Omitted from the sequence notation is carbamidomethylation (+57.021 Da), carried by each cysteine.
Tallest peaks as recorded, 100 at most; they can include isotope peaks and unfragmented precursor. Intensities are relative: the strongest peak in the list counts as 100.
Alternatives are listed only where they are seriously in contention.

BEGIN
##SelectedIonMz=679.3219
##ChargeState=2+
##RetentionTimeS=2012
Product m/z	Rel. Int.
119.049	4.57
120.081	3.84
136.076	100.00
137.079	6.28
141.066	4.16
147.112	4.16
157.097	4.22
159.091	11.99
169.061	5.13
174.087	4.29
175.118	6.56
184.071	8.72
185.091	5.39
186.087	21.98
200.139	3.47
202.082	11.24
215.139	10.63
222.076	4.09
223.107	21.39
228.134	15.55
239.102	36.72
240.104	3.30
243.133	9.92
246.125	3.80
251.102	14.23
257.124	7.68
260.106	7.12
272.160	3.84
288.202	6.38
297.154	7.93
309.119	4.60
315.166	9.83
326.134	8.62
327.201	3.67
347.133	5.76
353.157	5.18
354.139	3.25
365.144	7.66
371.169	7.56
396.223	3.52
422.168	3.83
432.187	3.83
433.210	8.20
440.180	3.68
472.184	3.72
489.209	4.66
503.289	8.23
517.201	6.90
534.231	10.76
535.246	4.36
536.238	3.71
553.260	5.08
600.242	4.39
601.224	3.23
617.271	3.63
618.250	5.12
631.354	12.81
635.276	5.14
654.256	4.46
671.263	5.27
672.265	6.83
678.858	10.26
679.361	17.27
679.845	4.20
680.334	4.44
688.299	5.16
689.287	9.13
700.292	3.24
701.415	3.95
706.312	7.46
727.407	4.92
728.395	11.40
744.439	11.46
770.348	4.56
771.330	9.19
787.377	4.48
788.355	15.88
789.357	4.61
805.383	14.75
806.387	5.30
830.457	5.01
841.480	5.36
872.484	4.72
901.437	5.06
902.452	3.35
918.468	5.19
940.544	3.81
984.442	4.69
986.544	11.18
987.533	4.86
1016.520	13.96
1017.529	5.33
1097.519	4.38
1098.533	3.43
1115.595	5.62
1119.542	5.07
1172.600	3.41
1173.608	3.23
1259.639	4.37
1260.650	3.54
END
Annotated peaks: 239.102 y2 +YG, 326.134 y3 +S, 440.180 y4 +N, 553.260 y5 +I, 186.087 b2 +AN, 257.124 b3 +A, 371.169 b4 +N, 534.231 b5 +Y, 635.276 b6 +T, 706.312 b7 +A, 805.383 b8 +V, 918.468 b9 +I, 1119.542 b11 +NS, 422.168 y4-H2O, 535.246 y5-H2O, 536.238 y5-NH3, 169.061 b2-NH3, 353.157 b4-H2O, 354.139 b4-NH3, 517.201 b5-NH3, 617.271 b6-H2O, 618.250 b6-NH3, 688.299 b7-H2O, 689.287 b7-NH3, 787.377 b8-H2O, 788.355 b8-NH3, 901.437 b9-NH3, 174.087 int(NS-CO), 184.071 int(NS-H2O), 200.139 int(IN-CO), 202.082 int(NS), 223.107 int(SY-CO), 228.134 int(IN), 251.102 int(SY), 272.160 int(TAV), 297.154 int(INS-H2O), 315.166 int(INS), 327.201 int(VIN), 347.133 int(NSY-H2O), 365.144 int(NSY), 136.076 immonium Y, 137.079 immonium Y M+1, 240.104 y2 M+1, 789.357 b8-NH3 M+1, 806.387 b8 M+1
Rank 1: ANANYTAVINSYG - firm
Elemental formula: C59H88N16O21 | Calculated mass: 1356.6310 Da | Mass error: -1.3 ppm | Cleavages seen: 10 of 12 | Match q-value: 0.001 | Source protein: Large ribosomal subunit protein uL13 (NEZAVI_LOCUS10920, A0A9P0MSU1) | Protein positions: 190-202 | Species: Nezara viridula

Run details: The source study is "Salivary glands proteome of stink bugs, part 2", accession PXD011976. The origin of the sample is Nezara viridula. Peptides were produced with trypsin as the protease. MS/MS acquired on Q Exactive Plus.